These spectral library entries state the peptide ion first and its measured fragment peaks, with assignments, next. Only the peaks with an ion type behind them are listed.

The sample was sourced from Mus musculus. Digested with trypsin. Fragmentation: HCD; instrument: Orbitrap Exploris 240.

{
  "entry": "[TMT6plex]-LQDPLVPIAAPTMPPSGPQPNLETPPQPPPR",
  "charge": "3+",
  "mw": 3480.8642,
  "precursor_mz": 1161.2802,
  "ms2": [[895.530, 1000, "b6"], [586.331, 572, "b3"], [796.462, 435, "b5"], [788.427, 346, "y7"], [953.479, 327, "y18 2+"], [1342.687, 309, "y12"], [466.270, 286, "y4"], [282.177, 192, "PIA internal"], [867.536, 178, "a6"], [1905.951, 149, "y18"], [1247.739, 134, "b10"], [768.469, 132, "a5"], [564.269, 118, "PPSGPQ internal"], [183.147, 114, "PL-CO internal"], [1105.662, 113, "b8"], [1176.701, 105, "b9"], [181.094, 98, "PT-H2O internal"], [353.213, 98, "PIAA internal"], [889.474, 95, "y8"], [211.141, 89, "PL internal"], [1808.895, 71, "y17"], [453.238, 71, "QPNL internal"], [683.381, 66, "b4"], [1018.513, 63, "y9"], [226.115, 57, "PQ internal"], [691.376, 57, "y6"], [230.167, 56, "cleaved tag"], [339.161, 56, "PPSG internal"], [449.243, 52, "y4-NH3"], [1567.803, 51, "y14"], [199.105, 50, "PT internal"], [352.192, 48, "y3-NH3"], [343.249, 47, "b1"], [323.166, 45, "PQP internal"], [1624.819, 45, "y15"], [171.110, 44, "PT-CO internal"], [771.403, 43, "y7-NH3"], [369.218, 41, "y3"], [904.952, 41, "y17 2+"], [212.100, 40, "PN internal"], [467.217, 40, "PSGPQ internal"], [471.305, 39, "b2"], [175.116, 37, "y1"], [1711.846, 37, "y16"], [272.167, 32, "y2"], [1131.592, 32, "y10"], [252.130, 28, "APT-H2O internal"], [326.166, 28, "DPL internal"], [1888.939, 27, "y18-NH3"], [325.181, 27, "PNL internal"], [270.141, 25, "APT internal"]]
}
ID confidence: 0.99

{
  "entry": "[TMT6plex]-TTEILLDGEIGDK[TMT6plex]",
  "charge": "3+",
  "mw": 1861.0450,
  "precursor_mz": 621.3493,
  "ms2": [[548.316, 1000, "y3"], [674.381, 961, "b4"], [787.463, 768, "b5"], [561.299, 712, "b3"], [376.270, 516, "y1"], [230.166, 318, "cleaved tag"], [661.398, 242, "y4"], [491.296, 162, "y2"], [1015.570, 139, "b7"], [646.386, 110, "a4"], [302.094, 91, "DGE internal"], [187.069, 86, "GE internal"], [1072.591, 82, "b8"], [900.546, 78, "b6"], [847.461, 73, "y6"], [1201.627, 72, "b9"], [533.304, 69, "a3"], [229.115, 64, "LD internal"], [759.469, 64, "a5"], [173.053, 63, "DG internal"], [962.486, 56, "y7"], [199.177, 48, "IL-CO internal"], [286.135, 48, "LDG internal"], [432.260, 42, "b2"], [159.074, 35, "GE-CO internal"], [145.059, 34, "DG-CO internal"], [790.441, 33, "y5"], [1173.638, 33, "a9"], [227.172, 33, "IL internal"], [342.197, 32, "LLD internal"], [201.120, 28, "LD-CO internal"], [231.094, 27, "TE internal"], [543.290, 27, "b3-H2O"]]
}
ID confidence: 0.99